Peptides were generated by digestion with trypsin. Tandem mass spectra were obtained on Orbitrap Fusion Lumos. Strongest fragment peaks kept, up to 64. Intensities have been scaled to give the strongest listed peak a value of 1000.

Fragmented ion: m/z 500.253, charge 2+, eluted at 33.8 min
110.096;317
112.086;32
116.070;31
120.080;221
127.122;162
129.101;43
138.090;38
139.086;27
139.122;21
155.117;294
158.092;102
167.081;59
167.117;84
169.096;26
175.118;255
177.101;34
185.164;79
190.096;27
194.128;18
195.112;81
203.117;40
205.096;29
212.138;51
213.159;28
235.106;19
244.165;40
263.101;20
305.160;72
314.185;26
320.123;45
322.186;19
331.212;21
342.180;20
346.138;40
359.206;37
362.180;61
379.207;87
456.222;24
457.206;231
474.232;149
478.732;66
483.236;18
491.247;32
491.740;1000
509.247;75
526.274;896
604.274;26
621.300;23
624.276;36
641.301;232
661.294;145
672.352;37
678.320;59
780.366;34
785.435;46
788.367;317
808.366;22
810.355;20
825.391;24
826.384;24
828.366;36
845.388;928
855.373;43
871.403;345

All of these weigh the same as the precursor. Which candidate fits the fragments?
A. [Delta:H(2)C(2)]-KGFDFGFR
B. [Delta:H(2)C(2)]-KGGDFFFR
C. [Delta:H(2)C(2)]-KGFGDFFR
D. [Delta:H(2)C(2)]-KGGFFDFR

Result: A, [Delta:H(2)C(2)]-KGFDFGFR. A count of matched b and y ions gives 14 for A, 8 for B, 10 for C and 8 for D.

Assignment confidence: 90%
Fragment matches: y(1) = 175.12 | y(2) = 322.19 | y(3) = 379.21 | y(4) = 526.27 | y(5) = 641.30 | y(6) = 788.37 | y(7) = 845.39 | b(1) = 155.12 | b(2) = 212.14 | b(3) = 359.21 | b(4) = 474.23 | b(5) = 621.30 | b(6) = 678.32 | b(7) = 825.39 | y(1)-NH3 = 158.09 | y(2)-NH3 = 305.16 | y(3)-NH3 = 362.18 | y(4)-NH3 = 509.25 | y(5)-NH3 = 624.28 | y(7)-NH3 = 828.37 | b(2)-H2O = 194.13 | b(2)-NH3 = 195.11 | b(3)-NH3 = 342.18 | b(4)-H2O = 456.22 | b(4)-NH3 = 457.21 | b(5)-NH3 = 604.27 | b(6)-NH3 = 661.29 | b(7)-NH3 = 808.37 | a(1) = 127.12 | a(3) = 331.21 | precursor-H2O++ = 491.25 | precursor-NH3++ = 491.74 | GF-CO internal = 177.10 | GF internal = 205.10 | FD-CO internal = 235.11 | FD internal = 263.10 | GFD internal = 320.12 | immonium R-NH3 = 112.09 | immonium F = 120.08